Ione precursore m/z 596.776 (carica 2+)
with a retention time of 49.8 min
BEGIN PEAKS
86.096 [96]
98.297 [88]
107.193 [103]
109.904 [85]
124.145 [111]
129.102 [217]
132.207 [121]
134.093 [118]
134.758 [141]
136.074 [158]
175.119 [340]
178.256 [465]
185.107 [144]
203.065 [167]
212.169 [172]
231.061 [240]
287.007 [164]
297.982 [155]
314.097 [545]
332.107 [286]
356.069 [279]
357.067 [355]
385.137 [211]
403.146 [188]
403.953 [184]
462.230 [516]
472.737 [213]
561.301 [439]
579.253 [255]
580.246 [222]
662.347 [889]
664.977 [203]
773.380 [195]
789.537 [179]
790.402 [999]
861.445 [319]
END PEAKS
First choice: DDTAQTVSEAR - 0.99
Mods: none | Calculated monoisotopic mass: 1191.5368 Da | Intensity explained: 58% | Bonds covered: 7 of 10 | Precursor neutral mass: 1191.537 Da | Order not shown by the fragments: S8-A10
Interpreted peaks: 175.119 (y1); 462.230 (y4); 561.301 (y5); 662.347 (y6); 790.402 (y7); 861.445 (y8); 231.061 (b2); 332.107 (b3); 403.146 (b4); 773.380 (y7-NH3); 472.737 (y9-H2O²⁺); 314.097 (b3-H2O); 385.137 (b4-H2O); 203.065 (a2)

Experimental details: Yeast (Saccharomyces cerevisiae) strains expressing HA-tagged Tom40 or a Tom40-18 variant were compared with a pdr5-deletion strain carrying the empty p426-ADH vector, four replicates each. The design likely probes proteins associated with the mitochondrial outer membrane translocase Tom40. The sample: organism: Saccharomyces cerevisiae. Protease: trypsin. Fragmentation: HCD.